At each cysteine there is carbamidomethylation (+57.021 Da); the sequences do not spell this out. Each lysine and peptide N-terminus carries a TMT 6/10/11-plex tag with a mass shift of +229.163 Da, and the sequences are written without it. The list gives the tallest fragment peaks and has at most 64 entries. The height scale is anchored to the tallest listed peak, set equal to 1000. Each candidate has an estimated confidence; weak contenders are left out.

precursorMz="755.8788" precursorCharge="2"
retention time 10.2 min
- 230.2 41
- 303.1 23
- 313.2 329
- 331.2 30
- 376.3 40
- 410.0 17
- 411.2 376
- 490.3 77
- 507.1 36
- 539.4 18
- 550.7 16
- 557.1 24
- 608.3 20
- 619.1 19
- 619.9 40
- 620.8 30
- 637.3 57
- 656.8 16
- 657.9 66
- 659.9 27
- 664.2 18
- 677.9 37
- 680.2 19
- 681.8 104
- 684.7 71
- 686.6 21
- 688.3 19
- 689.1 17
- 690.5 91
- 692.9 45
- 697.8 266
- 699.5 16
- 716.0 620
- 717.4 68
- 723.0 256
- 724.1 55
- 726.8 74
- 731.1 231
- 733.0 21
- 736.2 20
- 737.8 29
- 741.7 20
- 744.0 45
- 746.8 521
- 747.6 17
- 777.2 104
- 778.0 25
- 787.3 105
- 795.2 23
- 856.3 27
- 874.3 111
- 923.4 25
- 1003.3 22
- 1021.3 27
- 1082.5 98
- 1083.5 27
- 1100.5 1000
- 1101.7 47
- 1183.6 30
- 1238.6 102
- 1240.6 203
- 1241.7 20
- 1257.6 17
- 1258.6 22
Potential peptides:
1. T[Phospho]PESAPENK, 0.99
Calculated monoisotopic mass: 1509.7482 Da; Precursor mass error: -3.4 ppm; Matched intensity: 54%; From protein: Msx2-interacting protein (SPEN, Q96T58); Protein positions: 1619-1627; Residues the ladder does not order: P2-E3, P6-E7
Fragment matches: 1100.5 is y8 | 716.0 is y4 | 746.8 is prec-H2O²⁺ | 411.2 is b1 | 874.3 is y6 | 787.3 is y5 | 777.2 is b5-H2O | 1082.5 is y8-H2O | 490.3 is y2 | 637.3 is b3 | 376.3 is y1 | 1021.3 is b7 | 856.3 is y6-H2O | 778.0 is b5-H2O iso1 | 923.4 is b7-H3PO4 | 795.2 is b5 | 410.0 is b2-H3PO4

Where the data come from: organism=Homo sapiens. Peptides were produced with trypsin as the protease. Spectra were recorded on Orbitrap Fusion Lumos using CID fragmentation. Expect fragment mass errors of up to 0.5 m/z.